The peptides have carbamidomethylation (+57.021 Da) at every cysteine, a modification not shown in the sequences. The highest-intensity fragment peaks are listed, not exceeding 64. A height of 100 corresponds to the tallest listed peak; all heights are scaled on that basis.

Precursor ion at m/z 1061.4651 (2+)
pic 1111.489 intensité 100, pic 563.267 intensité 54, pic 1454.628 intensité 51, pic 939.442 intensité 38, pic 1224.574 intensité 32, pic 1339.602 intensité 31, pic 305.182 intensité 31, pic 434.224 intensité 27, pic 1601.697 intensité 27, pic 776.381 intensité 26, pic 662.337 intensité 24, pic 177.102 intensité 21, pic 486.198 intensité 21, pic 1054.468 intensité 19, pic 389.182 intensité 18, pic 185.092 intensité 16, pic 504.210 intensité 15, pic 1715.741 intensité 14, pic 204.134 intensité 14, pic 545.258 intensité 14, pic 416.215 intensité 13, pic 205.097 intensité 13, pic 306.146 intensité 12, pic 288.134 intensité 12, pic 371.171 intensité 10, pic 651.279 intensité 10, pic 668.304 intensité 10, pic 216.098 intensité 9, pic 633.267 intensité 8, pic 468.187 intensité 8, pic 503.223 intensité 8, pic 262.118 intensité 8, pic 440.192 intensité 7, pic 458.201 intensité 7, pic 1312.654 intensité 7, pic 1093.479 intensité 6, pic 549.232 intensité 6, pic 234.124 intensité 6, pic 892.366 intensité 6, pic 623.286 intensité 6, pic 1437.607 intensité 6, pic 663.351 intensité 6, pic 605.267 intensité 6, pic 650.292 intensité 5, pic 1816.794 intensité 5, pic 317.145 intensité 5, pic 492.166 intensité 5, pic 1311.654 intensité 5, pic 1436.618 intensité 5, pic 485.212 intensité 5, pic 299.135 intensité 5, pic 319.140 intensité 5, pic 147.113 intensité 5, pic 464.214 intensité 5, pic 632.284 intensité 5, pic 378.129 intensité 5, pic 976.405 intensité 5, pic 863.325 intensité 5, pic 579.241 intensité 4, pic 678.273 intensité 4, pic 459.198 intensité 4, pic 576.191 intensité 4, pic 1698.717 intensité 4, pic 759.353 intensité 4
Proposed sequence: GFTTNFDDLGDYNVEETGK
Reliability: near certain, 99%
Chemical formula: C92H132N22O36 | Theoretical neutral mass: 2120.9175 Da | Explained intensity: 81% | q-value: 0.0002 | Measured neutral mass: 2120.916 Da
What each peak is:
pic 1111.489 intensité 100 y10, pic 563.267 intensité 54 y5, pic 1454.628 intensité 51 y13, pic 939.442 intensité 38 y8, pic 1224.574 intensité 32 y11, pic 1339.602 intensité 31 y12, pic 305.182 intensité 31 y3, pic 434.224 intensité 27 y4, pic 1601.697 intensité 27 y14, pic 776.381 intensité 26 y7, pic 662.337 intensité 24 y6, pic 177.102 intensité 21 a2, pic 486.198 intensité 21 ?, pic 1054.468 intensité 19 y9, pic 389.182 intensité 18 b4-18, pic 185.092 intensité 16 ?, pic 504.210 intensité 15 b5-17, pic 1715.741 intensité 14 y15, pic 204.134 intensité 14 y2, pic 545.258 intensité 14 y5-18, pic 416.215 intensité 13 y4-18, pic 205.097 intensité 13 b2, pic 306.146 intensité 12 b3, pic 288.134 intensité 12 b3-18, pic 371.171 intensité 10 ?, pic 651.279 intensité 10 b6-17, pic 668.304 intensité 10 b6, pic 216.098 intensité 9 internal TN, pic 633.267 intensité 8 ?, pic 468.187 intensité 8 ?, pic 503.223 intensité 8 b5-18, pic 262.118 intensité 8 internal NF, pic 440.192 intensité 7 ?, pic 458.201 intensité 7 ?, pic 1312.654 intensité 7 ?, pic 1093.479 intensité 6 y10-18, pic 549.232 intensité 6 ?, pic 234.124 intensité 6 internal NF-28, pic 892.366 intensité 6 ?, pic 623.286 intensité 6 ?, pic 1437.607 intensité 6 y13-17, pic 663.351 intensité 6 ?, pic 605.267 intensité 6 ?, pic 650.292 intensité 5 b6-18, pic 1816.794 intensité 5 y16, pic 317.145 intensité 5 internal TTN, pic 492.166 intensité 5 ?, pic 1311.654 intensité 5 ?, pic 1436.618 intensité 5 y13-18, pic 485.212 intensité 5 ?, pic 299.135 intensité 5 internal TTN-18, pic 319.140 intensité 5 ?, pic 147.113 intensité 5 y1, pic 464.214 intensité 5 internal FTTN, pic 632.284 intensité 5 ?, pic 378.129 intensité 5 internal FDD, pic 976.405 intensité 5 ?, pic 863.325 intensité 5 ?, pic 579.241 intensité 4 ?, pic 678.273 intensité 4 ?, pic 459.198 intensité 4 ?, pic 576.191 intensité 4 ?, pic 1698.717 intensité 4 y15-17, pic 759.353 intensité 4 y7-17

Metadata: Origin (species): Segatella baroniae B14. Sample conditions: strain: B14; material: cells; medium: M2-B. Proteins were proteolysed with trypsin. MS instrument: Q Exactive HF | fragmentation: HCD.